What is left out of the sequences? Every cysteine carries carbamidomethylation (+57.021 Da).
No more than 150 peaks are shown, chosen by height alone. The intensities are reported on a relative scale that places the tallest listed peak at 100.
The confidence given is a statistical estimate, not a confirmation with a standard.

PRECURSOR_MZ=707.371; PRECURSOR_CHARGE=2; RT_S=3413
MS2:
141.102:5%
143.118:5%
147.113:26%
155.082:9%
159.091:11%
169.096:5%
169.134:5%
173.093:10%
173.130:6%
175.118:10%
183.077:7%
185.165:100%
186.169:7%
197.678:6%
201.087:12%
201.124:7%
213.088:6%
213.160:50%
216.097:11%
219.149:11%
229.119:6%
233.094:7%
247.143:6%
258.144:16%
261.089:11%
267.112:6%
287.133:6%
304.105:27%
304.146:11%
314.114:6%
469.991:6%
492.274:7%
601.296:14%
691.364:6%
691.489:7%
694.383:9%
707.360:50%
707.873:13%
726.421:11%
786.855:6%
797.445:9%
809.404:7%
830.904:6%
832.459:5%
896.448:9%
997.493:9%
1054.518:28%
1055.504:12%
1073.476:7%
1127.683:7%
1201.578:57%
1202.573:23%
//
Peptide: LVFGTSDRVYEK (almost certain, 99%)
Molecular formula: C64H100N16O20; Measured neutral mass: 1412.727 Da; Stretches of unproven order: L1-V2, S6-D7, R8-E11
Fragment ions: 147.113 [y(1) +K], 694.383 [y(5)], 896.448 [y(7) +SD], 997.493 [y(8) +T], 1054.518 [y(9) +G], 1201.578 [y(10) +F], 601.296 [y(10)^2], 213.160 [b(2) +LV], 258.144 [y(2)-H2O], 185.165 [a(2)], 219.149 [internal VF-CO], 247.143 [internal VF], 186.169 [a(2) isotope], 1202.573 [y(10) isotope]

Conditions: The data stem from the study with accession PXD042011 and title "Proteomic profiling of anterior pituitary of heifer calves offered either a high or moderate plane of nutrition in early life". The sample material stems from Bos taurus. Recorded for this sample: material: anterior pituitary; time: 21 weeks of age. Cleavage enzyme: trypsin. Acquired on Q Exactive HF with HCD.